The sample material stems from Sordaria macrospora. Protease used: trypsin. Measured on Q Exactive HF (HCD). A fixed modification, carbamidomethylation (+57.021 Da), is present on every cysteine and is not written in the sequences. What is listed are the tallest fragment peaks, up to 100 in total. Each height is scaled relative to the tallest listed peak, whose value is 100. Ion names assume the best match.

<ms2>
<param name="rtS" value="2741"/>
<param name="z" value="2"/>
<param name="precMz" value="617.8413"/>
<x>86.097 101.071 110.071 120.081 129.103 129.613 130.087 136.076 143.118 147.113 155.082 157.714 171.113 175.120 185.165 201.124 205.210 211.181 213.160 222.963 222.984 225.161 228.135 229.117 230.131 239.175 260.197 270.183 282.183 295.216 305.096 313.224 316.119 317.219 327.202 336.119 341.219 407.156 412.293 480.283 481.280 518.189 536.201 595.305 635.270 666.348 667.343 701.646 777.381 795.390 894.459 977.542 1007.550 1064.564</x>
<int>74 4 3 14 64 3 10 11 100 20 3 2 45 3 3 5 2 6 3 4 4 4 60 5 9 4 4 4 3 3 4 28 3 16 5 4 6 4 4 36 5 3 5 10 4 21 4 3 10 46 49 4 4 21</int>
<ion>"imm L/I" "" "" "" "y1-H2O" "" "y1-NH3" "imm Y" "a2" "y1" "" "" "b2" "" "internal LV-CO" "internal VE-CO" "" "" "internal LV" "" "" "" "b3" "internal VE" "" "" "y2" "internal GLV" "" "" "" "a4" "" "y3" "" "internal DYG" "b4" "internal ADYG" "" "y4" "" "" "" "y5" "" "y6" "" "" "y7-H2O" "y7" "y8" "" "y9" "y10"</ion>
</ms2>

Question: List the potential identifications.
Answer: GLGLVEADYGIK
Confidence in the match: 0.99
Competing matches: none

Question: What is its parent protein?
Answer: Vacuolar protein sorting-associated protein 17 (SMACR_07366, A0A8S8ZS11), residues 358 to 369.

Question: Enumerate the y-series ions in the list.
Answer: y1, y2, y3, y4, y5, y6, y7, y8, y9 and y10.

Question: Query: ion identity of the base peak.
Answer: m/z 143.118 is labelled a2, which refers to the first 2 residues (GL), charge 1+, minus CO.